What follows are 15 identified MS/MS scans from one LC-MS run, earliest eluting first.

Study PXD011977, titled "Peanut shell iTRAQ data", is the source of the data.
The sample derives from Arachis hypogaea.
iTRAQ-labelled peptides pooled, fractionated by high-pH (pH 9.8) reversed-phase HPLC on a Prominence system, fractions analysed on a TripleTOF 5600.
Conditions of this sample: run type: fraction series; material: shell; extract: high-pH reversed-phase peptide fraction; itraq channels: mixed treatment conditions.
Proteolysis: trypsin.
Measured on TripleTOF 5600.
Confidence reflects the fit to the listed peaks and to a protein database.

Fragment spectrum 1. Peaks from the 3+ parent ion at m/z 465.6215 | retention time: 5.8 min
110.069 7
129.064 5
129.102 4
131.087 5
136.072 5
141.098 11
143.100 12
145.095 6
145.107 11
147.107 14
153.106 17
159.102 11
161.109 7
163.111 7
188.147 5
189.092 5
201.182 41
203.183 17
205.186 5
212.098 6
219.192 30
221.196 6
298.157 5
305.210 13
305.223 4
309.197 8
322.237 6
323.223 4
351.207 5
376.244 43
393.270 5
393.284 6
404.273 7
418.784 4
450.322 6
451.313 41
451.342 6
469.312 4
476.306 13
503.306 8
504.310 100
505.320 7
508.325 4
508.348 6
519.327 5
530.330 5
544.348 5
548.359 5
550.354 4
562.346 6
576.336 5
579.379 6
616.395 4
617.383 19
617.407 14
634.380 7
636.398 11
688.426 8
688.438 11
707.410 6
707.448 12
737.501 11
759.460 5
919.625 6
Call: (+304.21)-AQIAAGQK(+304.21)
Confidence: very strong
Elemental formula: C47[13C]14H107N17[15N]2O17
Precursor mass error: -5.4 ppm
Assignments: 305.210 -> cleaved tag; 376.244 -> b(1); 451.313 -> y(1); 476.306 -> a(2); 504.310 -> b(2); 562.346 -> y(2)-17; 579.379 -> y(2); 617.383 -> b(3); 636.398 -> y(3); 688.426 -> b(4); 707.448 -> y(4); 759.460 -> b(5)

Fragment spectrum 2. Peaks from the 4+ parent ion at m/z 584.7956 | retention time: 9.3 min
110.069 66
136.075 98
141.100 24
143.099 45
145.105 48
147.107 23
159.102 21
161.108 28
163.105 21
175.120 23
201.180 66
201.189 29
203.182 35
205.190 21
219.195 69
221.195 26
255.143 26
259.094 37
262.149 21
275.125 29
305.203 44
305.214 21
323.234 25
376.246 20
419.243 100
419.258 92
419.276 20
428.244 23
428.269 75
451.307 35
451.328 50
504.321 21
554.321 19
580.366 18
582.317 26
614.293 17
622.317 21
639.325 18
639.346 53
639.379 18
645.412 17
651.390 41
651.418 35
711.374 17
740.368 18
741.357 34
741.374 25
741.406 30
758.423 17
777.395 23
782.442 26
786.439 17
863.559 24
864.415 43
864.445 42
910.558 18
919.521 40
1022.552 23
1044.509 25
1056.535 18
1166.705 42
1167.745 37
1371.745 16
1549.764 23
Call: (+304.21)-NYGFEEVHHHMAEK(+304.21)
Confidence: very strong
Elemental formula: C90[13C]14H154N28[15N]2O29S
Precursor mass error: -4.1 ppm
Assignments: 136.075 -> Y immonium; 305.214 -> cleaved tag; 419.258 -> b(1); 451.328 -> y(1); 554.321 -> a(2); 580.366 -> y(2); 582.317 -> b(2); 622.317 -> b(3)-17; 639.346 -> b(3); 711.374 -> y(9)(2+); 782.442 -> y(4); 1044.509 -> b(6)

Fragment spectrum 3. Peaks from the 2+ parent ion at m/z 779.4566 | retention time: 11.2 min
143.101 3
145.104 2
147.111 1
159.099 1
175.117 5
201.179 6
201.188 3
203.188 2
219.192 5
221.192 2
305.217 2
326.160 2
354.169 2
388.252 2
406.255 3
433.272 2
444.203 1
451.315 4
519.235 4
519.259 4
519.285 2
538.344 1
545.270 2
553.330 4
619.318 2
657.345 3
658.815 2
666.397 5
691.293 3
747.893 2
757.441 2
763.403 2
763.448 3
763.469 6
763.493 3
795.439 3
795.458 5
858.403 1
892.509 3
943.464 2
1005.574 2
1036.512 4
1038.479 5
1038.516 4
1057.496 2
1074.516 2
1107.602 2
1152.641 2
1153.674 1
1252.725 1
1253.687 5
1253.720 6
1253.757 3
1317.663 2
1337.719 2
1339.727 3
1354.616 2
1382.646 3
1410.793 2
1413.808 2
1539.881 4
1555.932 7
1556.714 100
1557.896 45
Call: (+304.21)-TFIEPSQK(+304.21)
Confidence: strong
Elemental formula: C57[13C]14H116N16[15N]2O20
Precursor mass error: -2.4 ppm
Assignments: 406.255 -> b(1); 451.315 -> y(1); 553.330 -> b(2); 666.397 -> y(3); 763.469 -> y(4); 795.458 -> b(4); 892.509 -> b(5); 1005.574 -> y(6); 1107.602 -> b(7); 1152.641 -> y(7); 1557.896 -> prec

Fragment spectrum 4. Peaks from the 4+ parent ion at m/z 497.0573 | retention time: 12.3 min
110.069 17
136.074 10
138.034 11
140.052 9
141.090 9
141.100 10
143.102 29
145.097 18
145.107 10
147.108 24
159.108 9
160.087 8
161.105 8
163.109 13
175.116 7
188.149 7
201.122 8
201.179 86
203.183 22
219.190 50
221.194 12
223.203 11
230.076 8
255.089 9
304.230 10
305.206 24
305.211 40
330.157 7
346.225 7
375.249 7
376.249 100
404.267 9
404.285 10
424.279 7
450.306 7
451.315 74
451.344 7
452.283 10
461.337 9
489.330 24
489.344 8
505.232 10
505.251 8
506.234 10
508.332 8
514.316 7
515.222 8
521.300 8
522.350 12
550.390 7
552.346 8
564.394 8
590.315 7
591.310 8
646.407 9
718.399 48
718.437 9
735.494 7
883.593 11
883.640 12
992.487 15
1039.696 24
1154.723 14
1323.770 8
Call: (+304.21)-AIGGDLDGVK(+304.21)K(+304.21)
Confidence: very strong
Elemental formula: C67[13C]21H153N22[15N]3O25
Precursor mass error: -4.2 ppm
Assignments: 230.076 -> GGD internal; 305.211 -> cleaved tag; 376.249 -> b(1); 451.315 -> y(1); 461.337 -> a(2); 489.330 -> b(2); 718.399 -> b(5); 1039.696 -> y(4); 1154.723 -> y(5)

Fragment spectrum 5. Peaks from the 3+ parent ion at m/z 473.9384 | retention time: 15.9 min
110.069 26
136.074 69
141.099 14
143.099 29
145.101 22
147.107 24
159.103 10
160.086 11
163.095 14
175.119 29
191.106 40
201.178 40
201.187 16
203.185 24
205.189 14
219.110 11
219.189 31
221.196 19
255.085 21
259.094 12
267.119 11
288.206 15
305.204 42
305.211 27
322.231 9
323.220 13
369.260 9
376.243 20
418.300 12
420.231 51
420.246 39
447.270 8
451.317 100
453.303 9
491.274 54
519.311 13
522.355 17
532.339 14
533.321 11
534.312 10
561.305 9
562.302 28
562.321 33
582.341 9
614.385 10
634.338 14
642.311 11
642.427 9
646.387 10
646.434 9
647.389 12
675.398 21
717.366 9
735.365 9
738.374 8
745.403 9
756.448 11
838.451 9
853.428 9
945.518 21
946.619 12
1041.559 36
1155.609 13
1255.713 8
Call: (+304.21)-ADAIYMK(+304.21)
Confidence: very strong
Elemental formula: C50[13C]14H106N14[15N]2O17S
Precursor mass error: -8.4 ppm
Assignments: 136.074 -> Y immonium; 305.211 -> cleaved tag; 376.243 -> b(1); 451.317 -> y(1); 491.274 -> b(2); 534.312 -> a(3); 562.321 -> b(3); 675.398 -> b(4); 838.451 -> b(5)

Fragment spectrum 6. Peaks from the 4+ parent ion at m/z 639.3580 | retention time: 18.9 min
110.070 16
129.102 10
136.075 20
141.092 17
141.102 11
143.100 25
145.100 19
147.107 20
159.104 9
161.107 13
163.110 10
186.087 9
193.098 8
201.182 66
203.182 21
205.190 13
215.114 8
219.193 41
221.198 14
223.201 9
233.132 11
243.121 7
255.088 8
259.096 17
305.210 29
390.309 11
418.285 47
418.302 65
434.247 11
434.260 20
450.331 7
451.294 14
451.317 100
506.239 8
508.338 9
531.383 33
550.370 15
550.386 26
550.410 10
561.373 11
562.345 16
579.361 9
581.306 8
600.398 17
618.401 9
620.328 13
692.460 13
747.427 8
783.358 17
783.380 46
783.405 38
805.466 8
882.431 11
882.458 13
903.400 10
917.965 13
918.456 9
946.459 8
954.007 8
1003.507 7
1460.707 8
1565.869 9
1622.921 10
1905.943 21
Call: (+304.21)-ILSEGQGYERPNEGAVVK(+304.21)
Confidence: strong
Elemental formula: C98[13C]14H184N30[15N]2O35
Precursor mass error: +0.7 ppm
Assignments: 136.075 -> Y immonium; 305.210 -> cleaved tag; 390.309 -> a(1); 418.302 -> b(1); 451.317 -> y(1); 506.239 -> GYER internal; 531.383 -> b(2); 550.386 -> y(2); 600.398 -> b(3)-18; 618.401 -> b(3); 917.965 -> b(14)(2+); 1003.507 -> y(16)-18(2+); 1565.869 -> y(11); 1905.943 -> b(15)

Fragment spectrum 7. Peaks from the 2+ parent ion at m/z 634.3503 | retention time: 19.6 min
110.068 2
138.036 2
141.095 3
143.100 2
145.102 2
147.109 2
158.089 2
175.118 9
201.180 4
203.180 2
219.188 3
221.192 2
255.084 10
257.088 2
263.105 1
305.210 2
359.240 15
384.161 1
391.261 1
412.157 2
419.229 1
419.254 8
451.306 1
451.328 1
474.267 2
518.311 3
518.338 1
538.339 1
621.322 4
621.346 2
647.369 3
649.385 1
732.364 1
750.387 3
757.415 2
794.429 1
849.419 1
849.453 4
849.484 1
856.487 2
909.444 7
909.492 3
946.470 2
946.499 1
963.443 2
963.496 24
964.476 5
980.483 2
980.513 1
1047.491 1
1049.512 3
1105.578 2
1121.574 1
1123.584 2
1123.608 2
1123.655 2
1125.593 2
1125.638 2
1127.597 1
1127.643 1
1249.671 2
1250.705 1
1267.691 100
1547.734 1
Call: (+304.21)-NVEFDALR
Confidence: very strong
Elemental formula: C49[13C]7H90N15[15N]O17
Precursor mass error: -1.1 ppm
Assignments: 175.118 -> y(1); 359.240 -> y(3); 391.261 -> a(1); 419.254 -> b(1); 474.267 -> y(4); 621.346 -> y(5); 647.369 -> b(3); 732.364 -> y(6)-18; 750.387 -> y(6); 794.429 -> b(4); 849.453 -> y(7); 909.444 -> b(5); 980.513 -> b(6); 1267.691 -> prec

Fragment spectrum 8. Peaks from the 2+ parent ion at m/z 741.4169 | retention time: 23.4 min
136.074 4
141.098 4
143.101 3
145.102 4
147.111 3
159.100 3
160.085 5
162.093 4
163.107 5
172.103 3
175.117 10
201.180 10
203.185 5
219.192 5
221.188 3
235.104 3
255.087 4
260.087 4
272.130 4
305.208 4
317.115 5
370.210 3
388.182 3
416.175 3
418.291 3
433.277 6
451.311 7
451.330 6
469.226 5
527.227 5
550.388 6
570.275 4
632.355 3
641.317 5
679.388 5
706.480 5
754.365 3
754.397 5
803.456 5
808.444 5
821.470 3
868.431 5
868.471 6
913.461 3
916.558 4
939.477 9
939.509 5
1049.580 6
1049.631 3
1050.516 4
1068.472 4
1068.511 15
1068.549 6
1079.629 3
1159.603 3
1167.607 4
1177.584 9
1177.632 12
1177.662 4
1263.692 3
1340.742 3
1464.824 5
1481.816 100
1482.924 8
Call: (+304.21)-QQLELYVER
Confidence: strong
Elemental formula: C59[13C]7H108N17[15N]O20
Precursor mass error: -0.0 ppm
Assignments: 136.074 -> Y immonium; 433.277 -> b(1); 679.388 -> y(5); 803.456 -> b(4); 808.444 -> y(6); 916.558 -> b(5); 1049.580 -> y(8); 1079.629 -> b(6)

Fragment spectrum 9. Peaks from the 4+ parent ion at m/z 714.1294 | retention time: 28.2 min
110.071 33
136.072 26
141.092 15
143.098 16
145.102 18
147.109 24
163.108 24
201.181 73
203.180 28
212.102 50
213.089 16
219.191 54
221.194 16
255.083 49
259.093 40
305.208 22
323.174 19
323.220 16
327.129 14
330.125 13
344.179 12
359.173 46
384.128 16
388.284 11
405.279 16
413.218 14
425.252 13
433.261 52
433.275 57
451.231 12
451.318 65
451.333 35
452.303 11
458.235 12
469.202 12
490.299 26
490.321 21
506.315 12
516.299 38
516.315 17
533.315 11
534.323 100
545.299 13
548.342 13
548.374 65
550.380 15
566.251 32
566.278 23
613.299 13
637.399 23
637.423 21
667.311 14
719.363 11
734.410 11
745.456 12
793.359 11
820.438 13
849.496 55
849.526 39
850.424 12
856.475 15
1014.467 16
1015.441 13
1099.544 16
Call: (+304.21)-QTPPQQDLGYDPNFVPDSVK(+304.21)
Confidence: strong
Elemental formula: C114[13C]14H197N31[15N]2O40
Precursor mass error: +2.8 ppm
Assignments: 327.129 -> DPN internal; 359.173 -> PNF internal; 405.279 -> a(1); 425.252 -> y(5)(2+); 433.275 -> b(1); 451.231 -> PPQQ internal; 451.318 -> y(1); 469.202 -> PQQD internal; 506.315 -> a(2); 516.315 -> b(2)-18; 534.323 -> b(2); 550.380 -> y(2); 637.423 -> y(3); 849.496 -> y(5); 856.475 -> b(5)

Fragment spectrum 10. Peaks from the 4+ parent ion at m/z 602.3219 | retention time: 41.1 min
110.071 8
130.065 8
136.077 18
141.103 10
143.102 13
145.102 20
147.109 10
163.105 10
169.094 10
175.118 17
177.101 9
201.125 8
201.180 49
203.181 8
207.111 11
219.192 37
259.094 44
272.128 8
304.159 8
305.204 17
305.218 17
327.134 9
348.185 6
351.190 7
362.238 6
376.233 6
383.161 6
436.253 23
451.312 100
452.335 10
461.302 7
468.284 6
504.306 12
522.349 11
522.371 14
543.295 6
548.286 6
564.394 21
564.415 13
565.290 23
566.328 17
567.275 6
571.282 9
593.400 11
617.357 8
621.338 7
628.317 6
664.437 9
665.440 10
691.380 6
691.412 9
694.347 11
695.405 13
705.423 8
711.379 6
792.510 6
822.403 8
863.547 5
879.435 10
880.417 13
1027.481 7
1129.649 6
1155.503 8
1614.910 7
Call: (+304.21)-MEEQGFESTTVADILK(+304.21)
Confidence: very strong
Elemental formula: C91[13C]14H172N24[15N]2O35S
Precursor mass error: -1.0 ppm
Assignments: 436.253 -> b(1); 451.312 -> y(1); 564.394 -> y(2); 565.290 -> b(2); 694.347 -> b(3); 792.510 -> y(4); 822.403 -> b(4); 863.547 -> y(5); 879.435 -> b(5)

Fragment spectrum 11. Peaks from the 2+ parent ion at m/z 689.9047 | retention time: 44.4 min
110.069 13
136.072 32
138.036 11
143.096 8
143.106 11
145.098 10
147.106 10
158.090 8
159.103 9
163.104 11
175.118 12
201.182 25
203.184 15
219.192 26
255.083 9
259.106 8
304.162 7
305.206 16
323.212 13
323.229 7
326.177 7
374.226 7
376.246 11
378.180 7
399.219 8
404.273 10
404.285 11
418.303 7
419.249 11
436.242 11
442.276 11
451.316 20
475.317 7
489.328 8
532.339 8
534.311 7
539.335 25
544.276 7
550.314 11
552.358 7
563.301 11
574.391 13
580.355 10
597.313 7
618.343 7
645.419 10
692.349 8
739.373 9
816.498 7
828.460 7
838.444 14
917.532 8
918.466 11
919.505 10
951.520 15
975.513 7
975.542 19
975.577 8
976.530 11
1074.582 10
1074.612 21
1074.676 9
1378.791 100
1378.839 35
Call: (+304.21)-VGLLEMTVGR
Confidence: strong
Elemental formula: C53[13C]7H107N16[15N]O17S
Precursor mass error: -0.6 ppm
Assignments: 158.090 -> y(1)-17; 175.118 -> y(1); 404.285 -> b(1); 563.301 -> y(5); 574.391 -> b(3); 692.349 -> y(6); 816.498 -> b(5); 975.542 -> y(9)

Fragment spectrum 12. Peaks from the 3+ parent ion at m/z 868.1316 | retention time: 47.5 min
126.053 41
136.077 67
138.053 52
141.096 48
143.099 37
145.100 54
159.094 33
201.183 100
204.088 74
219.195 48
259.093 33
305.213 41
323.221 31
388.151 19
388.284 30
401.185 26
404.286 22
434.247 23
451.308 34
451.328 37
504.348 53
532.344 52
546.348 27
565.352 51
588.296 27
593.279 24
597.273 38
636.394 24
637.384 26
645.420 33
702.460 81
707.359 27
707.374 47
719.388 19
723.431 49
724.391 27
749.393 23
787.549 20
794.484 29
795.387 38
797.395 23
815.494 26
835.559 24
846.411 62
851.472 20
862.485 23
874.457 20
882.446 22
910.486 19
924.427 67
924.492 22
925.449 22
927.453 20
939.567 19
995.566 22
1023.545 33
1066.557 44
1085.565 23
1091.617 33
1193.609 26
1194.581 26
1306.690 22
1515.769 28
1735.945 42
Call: (+304.21)-EMTEEVTSILVADGVSGEK(+304.21)
Confidence: strong
Elemental formula: C97[13C]14H188N26[15N]2O40S
Precursor mass error: +2.3 ppm
Assignments: 305.213 -> cleaved tag; 434.247 -> b(1); 637.384 -> y(3); 707.374 -> y(4)-17; 795.387 -> b(4); 862.485 -> y(6)-18; 924.427 -> b(5); 1066.557 -> y(8)

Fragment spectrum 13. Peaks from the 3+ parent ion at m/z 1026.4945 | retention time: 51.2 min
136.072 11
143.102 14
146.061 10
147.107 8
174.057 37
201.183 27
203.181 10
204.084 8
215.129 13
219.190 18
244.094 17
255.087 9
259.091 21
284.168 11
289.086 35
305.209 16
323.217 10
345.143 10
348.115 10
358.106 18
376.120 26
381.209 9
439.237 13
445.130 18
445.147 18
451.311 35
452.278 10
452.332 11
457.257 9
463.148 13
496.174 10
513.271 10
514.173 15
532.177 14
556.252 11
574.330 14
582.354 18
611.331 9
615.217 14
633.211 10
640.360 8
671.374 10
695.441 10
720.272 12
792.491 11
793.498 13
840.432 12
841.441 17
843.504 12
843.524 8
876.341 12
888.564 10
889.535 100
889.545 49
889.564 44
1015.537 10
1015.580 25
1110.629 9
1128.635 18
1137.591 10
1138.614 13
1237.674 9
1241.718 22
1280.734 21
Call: (+42.01)-MDSSSTSSSIDTNEELAYDLPPIMK(+304.21)
Confidence: strong
Elemental formula: C123[13C]7H209N30[15N]O50S2
Precursor mass error: +6.7 ppm
Assignments: 146.061 -> a(1); 174.057 -> b(1); 289.086 -> b(2); 305.209 -> cleaved tag; 358.106 -> b(3)-18; 376.120 -> b(3); 439.237 -> PPIM internal; 445.147 -> b(4)-18; 451.311 -> y(1); 463.148 -> b(4); 532.177 -> b(5)-18; 582.354 -> y(2); 633.211 -> b(6)-18; 695.441 -> y(3); 792.491 -> y(4); 889.545 -> y(5); 1280.734 -> y(8)

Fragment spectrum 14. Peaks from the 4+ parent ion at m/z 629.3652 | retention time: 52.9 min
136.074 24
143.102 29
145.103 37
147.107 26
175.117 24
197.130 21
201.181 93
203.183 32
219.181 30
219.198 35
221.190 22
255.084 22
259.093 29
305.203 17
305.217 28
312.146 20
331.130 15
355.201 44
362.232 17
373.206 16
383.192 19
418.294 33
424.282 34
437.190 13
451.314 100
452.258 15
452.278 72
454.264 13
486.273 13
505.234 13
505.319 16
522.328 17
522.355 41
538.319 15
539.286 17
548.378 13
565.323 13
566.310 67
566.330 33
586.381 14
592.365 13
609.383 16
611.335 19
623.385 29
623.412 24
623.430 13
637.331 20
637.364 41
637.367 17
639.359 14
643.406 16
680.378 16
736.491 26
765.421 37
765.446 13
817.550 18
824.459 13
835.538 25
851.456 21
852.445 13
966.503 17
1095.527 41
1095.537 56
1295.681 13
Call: (+304.21)-FNAQSNELSAITVVLTAK(+304.21)
Confidence: very strong
Elemental formula: C98[13C]14H188N28[15N]2O34
Precursor mass error: +0.1 ppm
Assignments: 373.206 -> SAIT internal; 424.282 -> a(1); 451.314 -> y(1); 452.278 -> b(1); 505.319 -> y(2)-17; 522.355 -> y(2); 538.319 -> a(2); 566.330 -> b(2); 623.412 -> y(3); 637.364 -> b(3); 736.491 -> y(4); 765.421 -> b(4); 817.550 -> y(5)-18; 824.459 -> a(5); 852.445 -> b(5); 966.503 -> b(6); 1095.537 -> b(7)

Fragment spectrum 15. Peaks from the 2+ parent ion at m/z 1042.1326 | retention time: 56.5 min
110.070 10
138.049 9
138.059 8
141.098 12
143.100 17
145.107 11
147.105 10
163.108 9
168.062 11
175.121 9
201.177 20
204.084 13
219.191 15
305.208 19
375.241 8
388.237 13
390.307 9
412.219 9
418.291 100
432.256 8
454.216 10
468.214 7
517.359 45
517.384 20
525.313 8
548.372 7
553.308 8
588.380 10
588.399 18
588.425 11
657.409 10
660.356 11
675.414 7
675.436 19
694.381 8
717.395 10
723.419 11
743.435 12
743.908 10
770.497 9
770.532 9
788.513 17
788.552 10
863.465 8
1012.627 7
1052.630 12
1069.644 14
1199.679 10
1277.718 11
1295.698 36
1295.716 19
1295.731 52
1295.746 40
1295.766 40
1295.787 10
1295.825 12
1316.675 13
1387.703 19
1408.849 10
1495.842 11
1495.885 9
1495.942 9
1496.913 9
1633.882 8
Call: (+304.21)-LVASLPEGGVLLLENVR
Confidence: very strong
Elemental formula: C87[13C]7H163N24[15N]O27
Precursor mass error: +7.2 ppm
Assignments: 175.121 -> y(1); 388.237 -> y(3); 390.307 -> a(1); 418.291 -> b(1); 517.359 -> b(2); 588.399 -> b(3); 675.436 -> b(4); 743.435 -> y(6); 770.497 -> b(5)-18; 788.513 -> b(5); 1012.627 -> y(9); 1052.630 -> y(10)-17; 1069.644 -> y(10); 1277.718 -> y(12)-18; 1295.731 -> y(12); 1495.842 -> y(14)